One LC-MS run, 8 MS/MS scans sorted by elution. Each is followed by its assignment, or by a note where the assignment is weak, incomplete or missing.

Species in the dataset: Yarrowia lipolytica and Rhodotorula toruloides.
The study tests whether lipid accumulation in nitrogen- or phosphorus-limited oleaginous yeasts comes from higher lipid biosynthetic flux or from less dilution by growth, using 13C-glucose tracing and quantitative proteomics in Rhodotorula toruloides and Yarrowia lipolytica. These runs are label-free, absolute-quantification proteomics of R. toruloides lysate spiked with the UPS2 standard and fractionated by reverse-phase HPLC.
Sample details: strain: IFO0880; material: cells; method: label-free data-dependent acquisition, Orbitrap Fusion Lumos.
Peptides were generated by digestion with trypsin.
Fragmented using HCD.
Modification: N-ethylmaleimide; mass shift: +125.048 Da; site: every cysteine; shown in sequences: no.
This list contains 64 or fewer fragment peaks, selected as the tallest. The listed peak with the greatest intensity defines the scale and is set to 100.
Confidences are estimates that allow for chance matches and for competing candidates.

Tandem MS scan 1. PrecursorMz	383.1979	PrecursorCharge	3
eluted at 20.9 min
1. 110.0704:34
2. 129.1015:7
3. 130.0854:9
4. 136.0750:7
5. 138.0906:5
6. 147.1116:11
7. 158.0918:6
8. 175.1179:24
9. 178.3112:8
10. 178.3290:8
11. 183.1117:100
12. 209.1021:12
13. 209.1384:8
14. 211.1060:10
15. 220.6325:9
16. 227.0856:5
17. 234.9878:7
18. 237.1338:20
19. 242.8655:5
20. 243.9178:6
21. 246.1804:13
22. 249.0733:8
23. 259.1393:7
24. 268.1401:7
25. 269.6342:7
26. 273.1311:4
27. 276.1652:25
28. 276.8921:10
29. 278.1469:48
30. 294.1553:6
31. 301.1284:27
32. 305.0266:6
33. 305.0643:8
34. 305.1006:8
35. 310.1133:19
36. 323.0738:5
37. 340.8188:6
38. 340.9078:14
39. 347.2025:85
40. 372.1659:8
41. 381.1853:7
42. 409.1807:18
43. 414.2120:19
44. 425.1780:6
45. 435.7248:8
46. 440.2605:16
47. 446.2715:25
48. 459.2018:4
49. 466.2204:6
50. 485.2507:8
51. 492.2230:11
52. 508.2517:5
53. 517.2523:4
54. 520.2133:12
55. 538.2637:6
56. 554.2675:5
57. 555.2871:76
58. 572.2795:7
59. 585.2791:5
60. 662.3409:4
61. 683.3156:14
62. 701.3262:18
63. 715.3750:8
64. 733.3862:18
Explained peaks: 175.1179 [y1 +R], 276.1652 [y2 +T], 347.2025 [y3 +A], 446.2715 [y4 +V], 662.3409 [y6 +SE], 733.3862 [y7 +A], 435.7248 [y8(2+) +H], 517.2523 [y9(2+) +Y], 414.2120 [b3 +LYH], 485.2507 [b4 +A], 572.2795 [b5 +S], 701.3262 [b6 +E], 158.0918 [y1-NH3], 715.3750 [y7-H2O], 508.2517 [y9-H2O(2+)], 259.1393 [b2-H2O], 554.2675 [b5-H2O], 683.3156 [b6-H2O], 372.1659 [int(YHA)], 425.1780 [int(HASE)], 110.0704 [imm(H)], 136.0750 [imm(Y)]
Proposed sequence: LYHASEVATR as its M+1 isotope - 90%
Bond coverage: 9 of 9
Residues the ladder does not order: none

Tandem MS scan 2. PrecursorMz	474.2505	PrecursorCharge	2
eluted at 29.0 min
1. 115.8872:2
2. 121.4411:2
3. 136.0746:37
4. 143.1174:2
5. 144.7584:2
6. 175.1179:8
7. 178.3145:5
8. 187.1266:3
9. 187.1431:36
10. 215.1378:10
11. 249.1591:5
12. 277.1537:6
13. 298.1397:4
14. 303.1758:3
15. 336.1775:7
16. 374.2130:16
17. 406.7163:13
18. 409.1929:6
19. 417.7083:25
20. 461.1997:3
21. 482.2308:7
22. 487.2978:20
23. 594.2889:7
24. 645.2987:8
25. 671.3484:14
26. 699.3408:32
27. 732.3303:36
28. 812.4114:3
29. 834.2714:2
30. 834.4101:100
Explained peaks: 175.1179 [y1 +R], 303.1758 [y2 +Q], 374.2130 [y3 +A], 487.2978 [y4 +I], 671.3484 [y6 +SD(-18.01)], 336.1775 [y6(2+)], 834.4101 [y7 +Y], 417.7083 [y7(2+)], 277.1537 [b2 +IY], 461.1997 [b4 +SD(-18.01)], 409.1929 [y7-NH3(2+)], 249.1591 [a2], 298.1397 [int(SD(-18.01)I)], 136.0746 [imm(Y)]
Proposed sequence: IYSD(-18.01)IAQR - 50% or IYS(-18.01)DIAQR - 40%
The peaks do not settle the modification site.

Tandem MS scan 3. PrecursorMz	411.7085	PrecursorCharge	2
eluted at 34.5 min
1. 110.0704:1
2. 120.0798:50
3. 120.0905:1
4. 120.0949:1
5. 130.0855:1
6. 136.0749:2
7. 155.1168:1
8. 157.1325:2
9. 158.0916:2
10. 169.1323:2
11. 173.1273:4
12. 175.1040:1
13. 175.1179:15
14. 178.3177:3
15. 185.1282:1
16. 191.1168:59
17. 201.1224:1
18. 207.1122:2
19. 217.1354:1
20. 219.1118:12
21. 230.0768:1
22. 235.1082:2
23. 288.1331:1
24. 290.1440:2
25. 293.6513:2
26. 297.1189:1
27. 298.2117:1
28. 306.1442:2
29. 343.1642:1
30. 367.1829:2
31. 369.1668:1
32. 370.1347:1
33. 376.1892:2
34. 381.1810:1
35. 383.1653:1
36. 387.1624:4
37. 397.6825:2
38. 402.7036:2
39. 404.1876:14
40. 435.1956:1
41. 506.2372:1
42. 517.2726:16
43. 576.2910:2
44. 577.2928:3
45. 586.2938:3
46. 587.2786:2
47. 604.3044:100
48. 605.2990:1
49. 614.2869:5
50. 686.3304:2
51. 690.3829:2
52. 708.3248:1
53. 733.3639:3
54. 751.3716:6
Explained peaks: 175.1179 [y1 +R], 290.1440 [y2 +D], 404.1876 [y3 +N], 517.2726 [y4 +L], 604.3044 [y5 +S], 751.3716 [y6 +F], 376.1892 [y6(2+)], 219.1118 [b2 +AF], 306.1442 [b3 +S], 158.0916 [y1-NH3], 387.1624 [y3-NH3], 586.2938 [y5-H2O], 587.2786 [y5-NH3], 293.6513 [y5-H2O(2+)], 733.3639 [y6-H2O], 367.1829 [y6-H2O(2+)], 288.1331 [b3-H2O], 191.1168 [a2], 402.7036 [p-H2O(2+)], 173.1273 [int(SL-CO)], 201.1224 [int(SL)], 207.1122 [int(FS-CO)], 230.0768 [int(ND)], 235.1082 [int(FS)], 120.0798 [imm(F)]
Proposed sequence: AFSLNDR - 99%
Bond coverage: 6 of 6
Residues the ladder does not order: none

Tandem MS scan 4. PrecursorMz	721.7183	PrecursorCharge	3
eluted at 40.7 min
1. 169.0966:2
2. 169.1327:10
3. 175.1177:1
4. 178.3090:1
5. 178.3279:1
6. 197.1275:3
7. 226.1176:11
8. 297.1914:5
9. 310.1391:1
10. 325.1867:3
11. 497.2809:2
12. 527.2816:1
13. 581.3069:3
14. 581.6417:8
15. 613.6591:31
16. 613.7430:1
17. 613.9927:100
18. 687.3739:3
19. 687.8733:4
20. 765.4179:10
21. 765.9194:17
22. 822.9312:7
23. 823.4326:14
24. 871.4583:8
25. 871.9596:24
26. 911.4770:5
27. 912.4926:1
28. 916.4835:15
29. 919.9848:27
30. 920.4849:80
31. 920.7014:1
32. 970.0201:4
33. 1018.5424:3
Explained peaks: 175.1177 [y1 +R], 497.2809 [y4 +PPQ], 687.3739 [y13(2+)], 765.4179 [y15(2+) +GV], 822.9312 [y16(2+) +N(+0.98)], 871.4583 [y17(2+) +P], 919.9848 [y18(2+) +P], 226.1176 [b3 +GAP], 325.1867 [b4 +V], 911.4770 [y18-NH3(2+)], 297.1914 [a4], 687.8733 [y13(2+) iso1], 765.9194 [y15(2+) iso1]
Proposed sequence: GAPVPPN(+0.98)GVPRPAAQAGQPPQR - 40% or anything else - 60%

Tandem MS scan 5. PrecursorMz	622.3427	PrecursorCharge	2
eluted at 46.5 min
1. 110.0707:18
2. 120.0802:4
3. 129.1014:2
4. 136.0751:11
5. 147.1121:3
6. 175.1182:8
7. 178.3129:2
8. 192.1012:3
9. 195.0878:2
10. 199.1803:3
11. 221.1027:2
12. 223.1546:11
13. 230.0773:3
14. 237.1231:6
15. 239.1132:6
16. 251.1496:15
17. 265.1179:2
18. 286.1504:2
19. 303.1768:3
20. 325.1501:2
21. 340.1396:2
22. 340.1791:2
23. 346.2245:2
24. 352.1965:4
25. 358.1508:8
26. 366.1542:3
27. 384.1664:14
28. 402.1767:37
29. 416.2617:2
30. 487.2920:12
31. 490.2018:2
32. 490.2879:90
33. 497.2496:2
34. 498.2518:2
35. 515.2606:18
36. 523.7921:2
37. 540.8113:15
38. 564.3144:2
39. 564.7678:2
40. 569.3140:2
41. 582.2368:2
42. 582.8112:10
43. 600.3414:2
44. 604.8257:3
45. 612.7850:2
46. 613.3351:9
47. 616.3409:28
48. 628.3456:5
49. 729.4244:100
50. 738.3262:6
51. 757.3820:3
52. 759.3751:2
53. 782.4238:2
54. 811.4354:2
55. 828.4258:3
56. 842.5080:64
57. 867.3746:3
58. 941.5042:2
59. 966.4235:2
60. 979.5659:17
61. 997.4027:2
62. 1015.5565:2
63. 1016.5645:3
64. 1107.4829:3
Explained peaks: 175.1182 [y1 +R], 303.1768 [y2 +Q], 416.2617 [y3 +I], 616.3409 [y5 +EA], 729.4244 [y6 +I], 842.5080 [y7 +I], 979.5659 [y8 +H], 490.2879 [y8(2+)], 540.8113 [y9(2+) +T], 265.1179 [b2 +YT], 402.1767 [b3 +H], 515.2606 [b4 +I], 628.3456 [b5 +I], 757.3820 [b6 +E], 828.4258 [b7 +A], 941.5042 [b8 +I], 286.1504 [y2-NH3], 384.1664 [b3-H2O], 497.2496 [b4-H2O], 237.1231 [a2], 613.3351 [p-H2O(2+)], 221.1027 [int(TH-H2O)], 223.1546 [int(HI-CO)], 239.1132 [int(TH)], 251.1496 [int(HI)], 352.1965 [int(THI)], 110.0707 [imm(H)], 136.0751 [imm(Y)]
Proposed sequence: YTHIIEAIQR - 99%
Bond coverage: 9 of 9
Residues the ladder does not order: none

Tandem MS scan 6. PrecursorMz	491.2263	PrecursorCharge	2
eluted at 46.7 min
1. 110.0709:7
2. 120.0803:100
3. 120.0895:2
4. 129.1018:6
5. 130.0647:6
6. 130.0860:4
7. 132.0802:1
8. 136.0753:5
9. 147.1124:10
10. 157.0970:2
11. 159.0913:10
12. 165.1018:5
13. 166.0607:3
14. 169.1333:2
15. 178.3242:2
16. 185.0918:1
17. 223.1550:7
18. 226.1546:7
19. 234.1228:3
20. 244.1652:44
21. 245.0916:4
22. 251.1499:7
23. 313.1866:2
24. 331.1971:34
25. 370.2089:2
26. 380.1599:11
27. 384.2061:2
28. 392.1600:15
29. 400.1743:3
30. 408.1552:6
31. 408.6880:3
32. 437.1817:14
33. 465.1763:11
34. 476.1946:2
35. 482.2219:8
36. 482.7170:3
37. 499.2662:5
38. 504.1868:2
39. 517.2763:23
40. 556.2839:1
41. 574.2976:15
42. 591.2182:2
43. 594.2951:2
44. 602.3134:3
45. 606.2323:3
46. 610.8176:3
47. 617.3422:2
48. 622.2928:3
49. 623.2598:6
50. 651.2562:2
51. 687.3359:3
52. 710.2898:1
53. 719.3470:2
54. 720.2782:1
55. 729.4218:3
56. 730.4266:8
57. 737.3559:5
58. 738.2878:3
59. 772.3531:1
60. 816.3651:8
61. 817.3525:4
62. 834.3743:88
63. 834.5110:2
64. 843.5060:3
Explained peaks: 147.1124 [y1 +K], 244.1652 [y2 +P], 331.1971 [y3 +S], 517.2763 [y4 +W], 574.2976 [y5 +G], 737.3559 [y6 +Y], 834.3743 [y7 +N(-17.03)], 245.0916 [b2 +FN(-17.03)], 408.1552 [b3 +Y], 465.1763 [b4 +G], 651.2562 [b5 +W], 738.2878 [b6 +S], 129.1018 [y1-H2O], 130.0860 [y1-NH3], 226.1546 [y2-H2O], 313.1866 [y3-H2O], 499.2662 [y4-H2O], 556.2839 [y5-H2O], 719.3470 [y6-H2O], 816.3651 [y7-H2O], 817.3525 [y7-NH3], 408.6880 [y7-H2O(2+)], 720.2782 [b6-H2O], 380.1599 [a3], 437.1817 [a4], 623.2598 [a5], 710.2898 [a6], 482.2219 [p-H2O(2+)], 482.7170 [p-NH3(2+)], 157.0970 [int(SP-CO)], 185.0918 [int(SP)], 504.1868 [int(N(-17.03)YGW)], 120.0803 [imm(F)], 136.0753 [imm(Y)], 159.0913 [imm(W)]
Proposed sequence: FN(-17.03)YGWSPK - 75% or anything else - 25%

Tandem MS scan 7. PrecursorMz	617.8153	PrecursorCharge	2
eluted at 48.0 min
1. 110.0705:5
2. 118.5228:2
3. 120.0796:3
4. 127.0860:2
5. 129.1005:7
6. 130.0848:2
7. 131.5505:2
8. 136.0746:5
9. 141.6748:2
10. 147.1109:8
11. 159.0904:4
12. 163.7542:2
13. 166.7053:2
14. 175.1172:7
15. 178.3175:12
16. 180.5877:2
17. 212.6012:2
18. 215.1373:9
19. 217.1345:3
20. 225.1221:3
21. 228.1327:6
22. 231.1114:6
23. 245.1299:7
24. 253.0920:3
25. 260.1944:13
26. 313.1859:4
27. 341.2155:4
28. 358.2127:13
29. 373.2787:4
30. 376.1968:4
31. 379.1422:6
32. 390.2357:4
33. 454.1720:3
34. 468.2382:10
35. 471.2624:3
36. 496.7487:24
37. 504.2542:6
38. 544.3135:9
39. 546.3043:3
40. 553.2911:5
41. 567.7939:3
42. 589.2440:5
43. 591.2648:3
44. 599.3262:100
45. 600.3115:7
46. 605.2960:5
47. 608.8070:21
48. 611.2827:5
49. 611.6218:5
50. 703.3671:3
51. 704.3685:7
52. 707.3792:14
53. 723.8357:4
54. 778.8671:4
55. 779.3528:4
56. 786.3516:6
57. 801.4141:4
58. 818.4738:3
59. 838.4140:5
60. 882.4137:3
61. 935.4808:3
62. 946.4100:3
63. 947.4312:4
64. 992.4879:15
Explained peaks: 147.1109 [y1 +K], 544.3135 [y5], 707.3792 [y6 +Y], 838.4140 [y7 +M], 935.4808 [y8 +P], 468.2382 [y8(2+)], 992.4879 [y9 +G], 496.7487 [y9(2+)], 553.2911 [y10(2+) +I], 129.1005 [y1-H2O], 130.0848 [y1-NH3], 225.1221 [b2-H2O], 215.1373 [a2], 608.8070 [p-H2O(2+)], 136.0746 [imm(Y)]
Proposed sequence: EIGPMYSGRPK - 99%
Bond coverage: 7 of 10
Residues the ladder does not order: S7-P10

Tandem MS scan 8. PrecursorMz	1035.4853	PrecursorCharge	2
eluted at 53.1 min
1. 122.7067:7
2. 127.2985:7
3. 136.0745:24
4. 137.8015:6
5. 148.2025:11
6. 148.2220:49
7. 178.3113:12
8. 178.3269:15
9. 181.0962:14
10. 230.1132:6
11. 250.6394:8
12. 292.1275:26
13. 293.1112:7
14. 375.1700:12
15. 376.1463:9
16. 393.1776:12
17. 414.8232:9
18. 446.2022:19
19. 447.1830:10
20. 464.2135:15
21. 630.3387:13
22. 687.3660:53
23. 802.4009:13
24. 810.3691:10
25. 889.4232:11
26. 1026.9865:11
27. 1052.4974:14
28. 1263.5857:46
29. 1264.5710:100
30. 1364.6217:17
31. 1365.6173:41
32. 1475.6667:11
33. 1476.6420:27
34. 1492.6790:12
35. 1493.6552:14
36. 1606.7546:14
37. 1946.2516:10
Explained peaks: 630.3387 [y6], 687.3660 [y7 +G], 802.4009 [y8 +N(+0.98)], 889.4232 [y9 +S], 1052.4974 [y10 +Y], 1264.5710 [y12 +PD], 1365.6173 [y13 +T], 1493.6552 [y14 +Q], 1606.7546 [y15 +I], 292.1275 [b2 +YQ], 393.1776 [b3 +T], 464.2135 [b4 +A], 1475.6667 [y14-H2O], 1476.6420 [y14-NH3], 375.1700 [b3-H2O], 376.1463 [b3-NH3], 446.2022 [b4-H2O], 447.1830 [b4-NH3], 1026.9865 [p-NH3(2+)], 230.1132 [int(QT)], 136.0745 [imm(Y)]
Proposed sequence: YQTAIQTPDYSN(+0.98)GPSALDK - 99%
Bond coverage: 11 of 18
Residues the ladder does not order: Y1-Q2, P8-D9, P14-K19